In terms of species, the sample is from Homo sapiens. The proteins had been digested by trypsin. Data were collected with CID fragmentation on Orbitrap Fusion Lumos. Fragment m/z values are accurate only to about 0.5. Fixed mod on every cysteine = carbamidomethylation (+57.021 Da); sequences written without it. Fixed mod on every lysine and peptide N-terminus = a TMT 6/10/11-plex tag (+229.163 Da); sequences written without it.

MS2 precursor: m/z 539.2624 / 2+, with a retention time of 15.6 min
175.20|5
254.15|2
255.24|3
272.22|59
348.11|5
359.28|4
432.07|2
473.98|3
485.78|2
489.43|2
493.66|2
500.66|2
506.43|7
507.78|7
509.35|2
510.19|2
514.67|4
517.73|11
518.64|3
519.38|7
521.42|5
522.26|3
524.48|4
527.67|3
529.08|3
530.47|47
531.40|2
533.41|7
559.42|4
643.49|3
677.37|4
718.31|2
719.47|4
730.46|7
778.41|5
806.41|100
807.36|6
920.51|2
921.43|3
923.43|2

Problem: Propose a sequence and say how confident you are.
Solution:
- CESAEPR | 90%

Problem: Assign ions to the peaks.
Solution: 175.20: y1 | 255.24: y2-NH3 | 272.22: y2 | 519.38: b2 | 530.47: precursor-H2O++ | 559.42: y5 | 677.37: b4 | 778.41: a5 | 806.41: b5 | 807.36: b5 M+1

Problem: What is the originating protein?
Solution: Pre-mRNA-processing factor 6 (PRPF6, O94906), residues 901 to 907.